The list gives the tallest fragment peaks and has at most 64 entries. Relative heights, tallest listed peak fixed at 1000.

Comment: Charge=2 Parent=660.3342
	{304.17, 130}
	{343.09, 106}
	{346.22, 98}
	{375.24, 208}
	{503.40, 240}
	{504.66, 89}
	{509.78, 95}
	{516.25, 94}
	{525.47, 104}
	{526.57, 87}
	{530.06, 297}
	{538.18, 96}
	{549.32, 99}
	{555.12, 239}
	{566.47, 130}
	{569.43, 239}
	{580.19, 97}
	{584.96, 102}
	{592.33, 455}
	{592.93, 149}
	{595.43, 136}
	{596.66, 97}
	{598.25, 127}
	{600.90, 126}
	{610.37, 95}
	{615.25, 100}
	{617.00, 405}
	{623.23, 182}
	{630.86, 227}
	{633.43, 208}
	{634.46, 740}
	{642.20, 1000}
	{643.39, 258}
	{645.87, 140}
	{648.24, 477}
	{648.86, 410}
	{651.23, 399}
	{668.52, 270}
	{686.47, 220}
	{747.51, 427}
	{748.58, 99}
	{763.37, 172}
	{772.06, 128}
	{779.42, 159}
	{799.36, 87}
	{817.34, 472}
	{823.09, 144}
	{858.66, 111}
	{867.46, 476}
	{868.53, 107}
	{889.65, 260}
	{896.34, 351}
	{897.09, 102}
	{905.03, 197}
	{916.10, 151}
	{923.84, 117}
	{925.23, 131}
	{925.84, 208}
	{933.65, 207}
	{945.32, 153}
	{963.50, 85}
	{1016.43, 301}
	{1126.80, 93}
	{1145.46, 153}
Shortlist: {"STLEAALMQAER": "confident"}
Modified residues: none
Formula: C54H94N16O20S
Precursor mass error: -0.9 ppm
Matched intensity: 33%
Cleavages seen: 9 of 11
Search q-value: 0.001
Neutral mass: 1318.654 Da
Order not fixed by the main ion series: L3-E4
What each peak is:
304.17  y2
375.24  y3
503.40  y4
634.46  y5
747.51  y6
889.65  y8
566.47  y10^2
617.00  y11^2
686.47  b7
817.34  b8
1016.43  b10
1145.46  b11
668.52  b7-18
651.23  precursor-18^2
748.58  y6+i

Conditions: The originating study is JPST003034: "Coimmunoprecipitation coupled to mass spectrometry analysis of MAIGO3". Organism: Arabidopsis thaliana. The enzyme used for digestion was trypsin. These spectra were measured on LTQ Orbitrap. Low-resolution MS/MS; allow 0.5 m/z on fragment masses.